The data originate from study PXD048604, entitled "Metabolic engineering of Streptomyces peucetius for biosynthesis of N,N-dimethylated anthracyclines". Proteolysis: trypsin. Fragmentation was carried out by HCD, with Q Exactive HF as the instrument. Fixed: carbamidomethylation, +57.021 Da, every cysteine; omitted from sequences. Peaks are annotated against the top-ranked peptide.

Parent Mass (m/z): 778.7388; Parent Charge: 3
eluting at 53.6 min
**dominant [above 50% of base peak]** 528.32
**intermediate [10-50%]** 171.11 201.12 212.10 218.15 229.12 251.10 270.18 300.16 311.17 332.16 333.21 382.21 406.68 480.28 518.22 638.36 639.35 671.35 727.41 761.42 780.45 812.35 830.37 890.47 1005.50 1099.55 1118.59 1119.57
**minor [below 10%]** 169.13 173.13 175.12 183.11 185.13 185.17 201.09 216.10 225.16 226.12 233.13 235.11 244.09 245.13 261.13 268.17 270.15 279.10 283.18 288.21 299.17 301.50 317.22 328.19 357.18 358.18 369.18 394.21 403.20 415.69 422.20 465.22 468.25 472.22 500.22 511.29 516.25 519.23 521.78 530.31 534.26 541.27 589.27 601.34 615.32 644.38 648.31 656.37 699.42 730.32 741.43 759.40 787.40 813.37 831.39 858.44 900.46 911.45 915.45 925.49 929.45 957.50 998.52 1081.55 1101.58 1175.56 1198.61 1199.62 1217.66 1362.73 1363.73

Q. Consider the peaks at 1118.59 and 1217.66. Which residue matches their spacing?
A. That is a gap of 99.07, so it matches valine (V) (residue mass 99.07).

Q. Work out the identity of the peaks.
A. [(218.15, "y2"), (317.22, "y3"), (528.32, "y5"), (656.37, "y6"), (727.41, "y7"), (890.47, "y8"), (1005.50, "y9"), (1118.59, "y10"), (1217.66, "y11"), (171.11, "b2"), (270.18, "b3"), (601.34, "b6"), (787.40, "b8"), (858.44, "b9"), (915.45, "b10"), (201.12, "y2-NH3"), (511.29, "y5-NH3"), (639.35, "y6-NH3"), (1099.55, "b12-H2O"), (1198.61, "b13-H2O"), (759.40, "a8"), (244.09, "internal-DAG"), (311.17, "internal-PNV"), (328.19, "internal-VID"), (332.16, "internal-PYA"), (403.20, "internal-PYAA"), (518.22, "internal-PYAAD"), (589.27, "internal-PYAADA"), (1199.62, "b13-H2O isotope")]

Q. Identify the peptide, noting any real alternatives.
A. LGVPYAADAGTTVIDYAQPNVAK (firm, 99%)

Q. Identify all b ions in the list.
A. b2, b3, b6, b8, b9 and b10.

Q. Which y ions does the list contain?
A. y2, y3, y5, y6, y7, y8, y9, y10 and y11.